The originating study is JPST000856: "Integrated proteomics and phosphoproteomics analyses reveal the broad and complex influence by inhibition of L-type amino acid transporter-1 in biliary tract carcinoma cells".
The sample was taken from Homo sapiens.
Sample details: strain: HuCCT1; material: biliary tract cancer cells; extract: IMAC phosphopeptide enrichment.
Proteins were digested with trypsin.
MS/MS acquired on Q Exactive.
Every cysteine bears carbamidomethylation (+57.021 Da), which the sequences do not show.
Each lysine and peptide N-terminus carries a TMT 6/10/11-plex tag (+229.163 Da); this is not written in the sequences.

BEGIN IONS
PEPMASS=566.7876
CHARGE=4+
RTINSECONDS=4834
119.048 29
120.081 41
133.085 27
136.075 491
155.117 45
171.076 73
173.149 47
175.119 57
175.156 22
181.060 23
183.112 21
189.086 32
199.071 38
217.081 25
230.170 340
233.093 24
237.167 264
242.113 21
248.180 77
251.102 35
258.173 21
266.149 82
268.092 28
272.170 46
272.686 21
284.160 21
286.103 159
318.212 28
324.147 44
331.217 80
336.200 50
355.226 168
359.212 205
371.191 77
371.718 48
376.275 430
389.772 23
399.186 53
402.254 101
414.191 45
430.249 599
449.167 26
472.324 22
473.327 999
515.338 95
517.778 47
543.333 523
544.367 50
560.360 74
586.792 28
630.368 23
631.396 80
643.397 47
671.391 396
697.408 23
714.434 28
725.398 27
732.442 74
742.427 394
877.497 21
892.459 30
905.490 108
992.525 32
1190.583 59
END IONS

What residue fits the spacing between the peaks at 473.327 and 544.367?
Here the gap is 71.040, a match for alanine (A) with its residue mass of 71.037.

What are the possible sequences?
EAIQAYSES(ph)LMTSAPK, 85%; else EAIQAYS(ph)ESLMTSAPK, 10%
The peaks do not settle the modification site.

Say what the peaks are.
376.275 y1
473.327 y2
237.167 y2++
544.367 y3
272.686 y3++
631.396 y4
732.442 y5
359.212 b1
430.249 b2
543.333 b3
671.391 b4
742.427 b5
905.490 b6
992.525 b7
714.434 y5-H2O
725.398 b5-NH3
1190.583 b9-H3PO4
331.217 a1
402.254 a2
515.338 a3
643.397 a4
877.497 a6
171.076 int. TS-H2O
189.086 int. TS
199.071 int. SE-H2O
217.081 int. SE
233.093 int. MT
251.102 int. YS
136.075 Imm-Y
230.170 whole tag

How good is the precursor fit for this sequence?
Since the calculated m/z is 566.7876, the error works out to 0.0 ppm.

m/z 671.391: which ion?
The signal at m/z 671.391 corresponds to b4, namely the first 4 residues (EAIQ), charge 1+.

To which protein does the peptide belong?
Isoform 1 of Scavenger receptor class B member 1 (SCARB1, Q8WTV0-2), residues 485 to 500; the same sequence is also encoded elsewhere (other genes: 2).

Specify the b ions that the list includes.
b1, b2, b3, b4, b5, b6 and b7.